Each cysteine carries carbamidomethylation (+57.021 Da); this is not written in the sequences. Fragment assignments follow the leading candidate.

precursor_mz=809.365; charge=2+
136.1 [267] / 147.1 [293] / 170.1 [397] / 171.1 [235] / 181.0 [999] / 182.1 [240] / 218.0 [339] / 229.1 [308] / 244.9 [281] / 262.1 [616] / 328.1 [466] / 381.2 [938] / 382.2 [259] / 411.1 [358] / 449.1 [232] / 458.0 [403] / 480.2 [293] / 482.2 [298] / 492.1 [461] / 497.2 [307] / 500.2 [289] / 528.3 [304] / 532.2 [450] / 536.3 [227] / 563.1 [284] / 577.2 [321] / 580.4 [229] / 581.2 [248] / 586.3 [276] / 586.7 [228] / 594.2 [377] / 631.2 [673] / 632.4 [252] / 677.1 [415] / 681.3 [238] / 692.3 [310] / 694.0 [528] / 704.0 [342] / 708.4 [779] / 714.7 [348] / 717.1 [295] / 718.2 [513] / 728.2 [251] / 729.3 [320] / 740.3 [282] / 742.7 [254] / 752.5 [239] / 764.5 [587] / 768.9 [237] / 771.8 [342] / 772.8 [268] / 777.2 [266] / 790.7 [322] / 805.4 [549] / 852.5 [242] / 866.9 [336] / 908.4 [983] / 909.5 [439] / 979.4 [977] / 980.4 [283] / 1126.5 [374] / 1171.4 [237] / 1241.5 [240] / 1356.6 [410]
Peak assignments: 147.1 y1 +K | 218.0 y2 +A | 381.2 y3 +Y | 480.2 y4 +V | 594.2 y5 +N | 708.4 y6 +N | 908.4 y8 +TV | 979.4 y9 +A | 1126.5 y10 +F | 1241.5 y11 +D | 1356.6 y12 +D | 752.5 y13^2 +M(ox) | 262.1 b2 +NM(ox) | 492.1 b4 +DD | 692.3 b6-18 | 136.1 imm. Y | 382.2 y3 13C | 909.5 y8 13C | 980.4 y9 13C
Assignment: NM(ox)DDFATVNNVYAK
Chance of being right: 99%
Modifications: oxidation on M2 | Bond coverage: 12 of 13 | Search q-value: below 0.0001 | From protein: Putative endoribonuclease L-PSP (Tery_2416, Q112E1) | Protein positions: 85-98 | Organism: Trichodesmium erythraeum | Precursor neutral mass: 1616.715 Da | Order taken from the database: T7-V8

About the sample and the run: The sample comes from Trichodesmium erythraeum IMS101. Digestion enzyme: trypsin. MS/MS acquired on Orbitrap Fusion. Fragment masses are of low resolution, good to about 0.5 m/z.